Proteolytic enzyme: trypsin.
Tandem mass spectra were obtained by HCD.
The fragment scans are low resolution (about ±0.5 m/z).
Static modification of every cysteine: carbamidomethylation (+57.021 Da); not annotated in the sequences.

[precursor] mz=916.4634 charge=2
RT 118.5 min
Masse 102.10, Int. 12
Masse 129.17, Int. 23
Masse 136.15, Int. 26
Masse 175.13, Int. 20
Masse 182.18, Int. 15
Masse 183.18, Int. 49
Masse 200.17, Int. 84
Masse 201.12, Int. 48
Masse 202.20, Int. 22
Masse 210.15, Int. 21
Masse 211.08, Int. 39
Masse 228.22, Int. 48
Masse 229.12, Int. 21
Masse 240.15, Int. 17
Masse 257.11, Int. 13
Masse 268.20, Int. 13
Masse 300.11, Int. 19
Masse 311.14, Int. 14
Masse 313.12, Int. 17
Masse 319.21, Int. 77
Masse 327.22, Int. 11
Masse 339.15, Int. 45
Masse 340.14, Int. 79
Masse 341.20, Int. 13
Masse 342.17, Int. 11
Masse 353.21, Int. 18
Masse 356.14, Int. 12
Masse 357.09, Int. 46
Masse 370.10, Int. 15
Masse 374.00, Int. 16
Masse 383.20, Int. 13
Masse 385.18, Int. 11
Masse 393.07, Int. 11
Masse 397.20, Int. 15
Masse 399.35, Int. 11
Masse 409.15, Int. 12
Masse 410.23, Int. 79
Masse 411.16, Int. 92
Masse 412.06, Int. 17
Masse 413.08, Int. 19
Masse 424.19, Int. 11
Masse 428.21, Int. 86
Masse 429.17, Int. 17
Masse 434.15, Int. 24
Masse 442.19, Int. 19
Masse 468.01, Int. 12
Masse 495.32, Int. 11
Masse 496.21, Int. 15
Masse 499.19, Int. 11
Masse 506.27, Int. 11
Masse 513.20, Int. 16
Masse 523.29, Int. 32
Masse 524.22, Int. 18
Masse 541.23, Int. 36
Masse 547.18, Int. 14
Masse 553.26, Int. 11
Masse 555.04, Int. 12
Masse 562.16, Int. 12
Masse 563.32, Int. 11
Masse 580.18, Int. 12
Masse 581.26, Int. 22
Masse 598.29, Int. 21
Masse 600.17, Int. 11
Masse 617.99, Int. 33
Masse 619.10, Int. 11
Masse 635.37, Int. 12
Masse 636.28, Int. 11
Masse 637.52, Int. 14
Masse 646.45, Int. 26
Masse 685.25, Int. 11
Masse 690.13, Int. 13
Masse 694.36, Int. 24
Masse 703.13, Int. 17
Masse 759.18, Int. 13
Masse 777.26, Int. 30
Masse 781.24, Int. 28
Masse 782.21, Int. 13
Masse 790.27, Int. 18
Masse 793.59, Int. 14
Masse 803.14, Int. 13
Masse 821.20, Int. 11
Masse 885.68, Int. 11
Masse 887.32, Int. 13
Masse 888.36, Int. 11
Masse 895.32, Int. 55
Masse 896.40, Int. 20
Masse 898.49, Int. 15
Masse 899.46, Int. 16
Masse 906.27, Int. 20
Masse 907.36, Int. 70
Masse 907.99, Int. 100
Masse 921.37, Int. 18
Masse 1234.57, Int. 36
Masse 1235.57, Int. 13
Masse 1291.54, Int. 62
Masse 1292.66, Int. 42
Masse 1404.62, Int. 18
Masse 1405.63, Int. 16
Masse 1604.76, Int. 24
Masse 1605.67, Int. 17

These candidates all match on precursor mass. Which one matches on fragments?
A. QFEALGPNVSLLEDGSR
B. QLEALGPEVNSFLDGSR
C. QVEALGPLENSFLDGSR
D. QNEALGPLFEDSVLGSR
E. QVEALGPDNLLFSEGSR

Choose C, QVEALGPLENSFLDGSR. The counts of b and y ions that match are 5 for A, 10 for B, 21 for C, 4 for D and 16 for E.

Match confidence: 0.99
Peaks accounted for: 175.13 y1, 319.21 y3, 434.15 y4, 547.18 y5, 694.36 y6, 781.24 y7, 895.32 y8, 1234.57 y11, 617.99 y11++, 1291.54 y12, 646.45 y12++, 1404.62 y13, 1604.76 y15, 803.14 y15++, 228.22 b2, 357.09 b3, 428.21 b4, 541.23 b5, 598.29 b6, 210.15 b2-H2O, 211.08 b2-NH3, 339.15 b3-H2O, 340.14 b3-NH3, 410.23 b4-H2O, 411.16 b4-NH3, 523.29 b5-H2O, 580.18 b6-H2O, 581.26 b6-NH3, 790.27 b8-H2O, 200.17 a2, 907.36 prec-H2O++, 412.06 b4-NH3 13C, 429.17 b4 13C, 782.21 y7 13C, 896.40 y8 13C, 1235.57 y11 13C, 1292.66 y12 13C, 1405.63 y13 13C, 1605.67 y15 13C